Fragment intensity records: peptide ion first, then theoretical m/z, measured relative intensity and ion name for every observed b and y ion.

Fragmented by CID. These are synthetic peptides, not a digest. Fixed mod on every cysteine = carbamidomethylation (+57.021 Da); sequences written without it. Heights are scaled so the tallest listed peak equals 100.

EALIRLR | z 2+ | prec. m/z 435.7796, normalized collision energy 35
175.119 ... 5% y1
201.087 ... 2% b2
279.198 ... 1% y4++
288.203 ... 4% y2
335.740 ... 4% y5++
371.258 ... 31% y6++
427.255 ... 100% b4
444.304 ... 1% y3
557.388 ... 2% y4
583.356 ... 3% b5
670.472 ... 1% y5
696.440 ... 5% b6

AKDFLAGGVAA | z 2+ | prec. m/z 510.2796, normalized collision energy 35
161.092 ... 18% y2
200.139 ... 6% b2
260.160 ... 3% y3
288.163 ... 2% b5++
315.166 ... 4% b3
317.182 ... 4% y4
374.203 ... 33% y5
380.703 ... 2% b8++
430.237 ... 21% b9++
445.241 ... 56% y6
462.235 ... 16% b4
465.756 ... 72% b10++
474.761 ... 10% y10++
558.325 ... 19% y7
575.319 ... 67% b5
646.356 ... 80% b6
703.377 ... 15% b7
705.393 ... 37% y8
760.399 ... 9% b8
820.420 ... 14% y9
859.467 ... 100% b9
930.504 ... 16% b10

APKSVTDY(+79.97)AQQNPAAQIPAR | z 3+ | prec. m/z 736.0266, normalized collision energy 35
297.192 ... 2% b3
343.209 ... 35% y3
412.243 ... 37% y8++
456.293 ... 17% y4
469.264 ... 7% y9++
483.293 ... 2% b5
507.221 ... 2% b9++
533.294 ... 5% y10++
571.250 ... 8% b10++
584.352 ... 24% y5
597.323 ... 4% y11++
632.841 ... 2% y12++
635.279 ... 22% b11++
655.389 ... 30% y6
692.301 ... 46% b12++
699.367 ... 4% b7
726.426 ... 13% y7
754.356 ... 2% y13++
776.346 ... 9% b14++
811.870 ... 15% y14++
823.478 ... 100% y8
862.394 ... 2% y15++
875.893 ... 19% b16++
932.435 ... 54% b17++
937.521 ... 21% y9
942.397 ... 5% b8
955.444 ... 3% y17++
1013.434 ... 6% b9
1016.480 ... 3% b19++
1065.580 ... 5% y10
1141.493 ... 10% b10
1269.551 ... 6% b11
1383.594 ... 10% b12

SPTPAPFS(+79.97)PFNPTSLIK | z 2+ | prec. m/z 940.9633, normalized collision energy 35
286.140 ... 2% b3
373.281 ... 3% y3
383.193 ... 4% b4
454.230 ... 29% b5
460.313 ... 8% y4
508.792 ... 1% y9++
551.282 ... 1% b6
561.361 ... 9% y5
658.413 ... 48% y6
665.826 ... 38% y11++
698.351 ... 21% b7
714.352 ... 58% y12++
749.871 ... 100% y13++
772.456 ... 25% y7
798.397 ... 75% y14++
848.921 ... 59% y15++
865.349 ... 4% b8
897.447 ... 8% y16++
919.525 ... 18% y8
962.402 ... 2% b9
1016.578 ... 73% y9
1109.470 ... 6% b10
1183.576 ... 8% y10
1223.513 ... 22% b11
1320.566 ... 2% b12
1330.644 ... 15% y11
1421.614 ... 3% b13
1427.697 ... 59% y12
1498.734 ... 7% y13
1508.646 ... 2% b14
1595.787 ... 10% y14
1621.730 ... 2% b15
1696.835 ... 1% y15
1734.814 ... 5% b16